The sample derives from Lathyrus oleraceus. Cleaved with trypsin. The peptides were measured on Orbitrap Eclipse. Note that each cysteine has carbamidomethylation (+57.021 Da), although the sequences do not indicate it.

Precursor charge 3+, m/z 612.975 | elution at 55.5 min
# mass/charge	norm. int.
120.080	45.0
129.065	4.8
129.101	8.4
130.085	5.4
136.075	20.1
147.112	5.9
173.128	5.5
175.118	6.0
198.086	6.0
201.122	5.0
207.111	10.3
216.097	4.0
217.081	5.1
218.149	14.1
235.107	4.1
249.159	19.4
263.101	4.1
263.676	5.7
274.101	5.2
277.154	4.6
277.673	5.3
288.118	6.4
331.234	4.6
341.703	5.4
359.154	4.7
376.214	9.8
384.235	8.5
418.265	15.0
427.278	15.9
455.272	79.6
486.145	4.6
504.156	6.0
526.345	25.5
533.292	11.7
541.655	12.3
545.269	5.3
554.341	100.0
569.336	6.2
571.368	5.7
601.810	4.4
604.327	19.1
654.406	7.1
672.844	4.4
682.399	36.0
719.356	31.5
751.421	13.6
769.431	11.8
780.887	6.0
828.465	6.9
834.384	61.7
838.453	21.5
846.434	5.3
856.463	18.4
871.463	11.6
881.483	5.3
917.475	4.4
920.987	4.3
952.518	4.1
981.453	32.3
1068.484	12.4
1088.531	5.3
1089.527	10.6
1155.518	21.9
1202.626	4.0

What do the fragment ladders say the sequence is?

With a charge of 3+, the precursor at m/z 612.975 amounts to 1835.903 Da as a neutral molecule.

y series, C-terminal residue first, counted from water plus a proton (19.018):
y1 147.112: +128.094 = K
y2 218.149: +71.037 = A
y3 331.234: +113.085 = L/I
y4 418.265: +87.031 = S
y5 533.292: +115.027 = D
y6 604.327: +71.035 = A
y7 719.356: +115.029 = D
y8 834.384: +115.028 = D
y9 981.453: +147.069 = F
y10 1068.484: +87.031 = S
y11 1155.518: +87.034 = S
The last y ion falls 681.39 short of MH+, which corresponds to a stretch that the mass alone does not identify

Start at 1.007 (a proton) and follow the b series from the N-terminus:
b(n) 384.235: +383.228 = a stretch that the mass alone does not identify
b(n) 455.272: +71.037 = A
b(n) 554.341: +99.069 = V
b(n) 682.399: +128.058 = Q
b(n) 769.431: +87.032 = S
b(n) 856.463: +87.032 = S

Partial sequence: <383.228>AVQSSFDDADSLAK. L = Leu or Ile.

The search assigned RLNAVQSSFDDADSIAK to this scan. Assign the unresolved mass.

Gap 383.228 -> RLN (383.228)
Whole peptide: calculated 1835.901 Da, measured 1835.903.

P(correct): 99%
Peak identities:
Imm-F	120.080
y1-H2O	129.101
y1-NH3	130.085
y1	147.112
QS-H2O internal	198.086
y2-NH3	201.122
SF-CO internal	207.111
QS internal	216.097
y2	218.149
SF internal	235.107
FD internal	263.101
ADS internal	274.101
b5(2+)	277.673
y3	331.234
b6(2+)	341.703
b7-H2O(2+)	376.214
b3	384.235
y4	418.265
a4	427.278
b4	455.272
a5	526.345
y5	533.292
b5	554.341
y6	604.327
a6	654.406
b6	682.399
y7	719.356
b7-H2O	751.421
b7	769.431
a8	828.465
y8	834.384
b8-H2O	838.453
b8	856.463
y9	981.453
y10	1068.484
y11	1155.518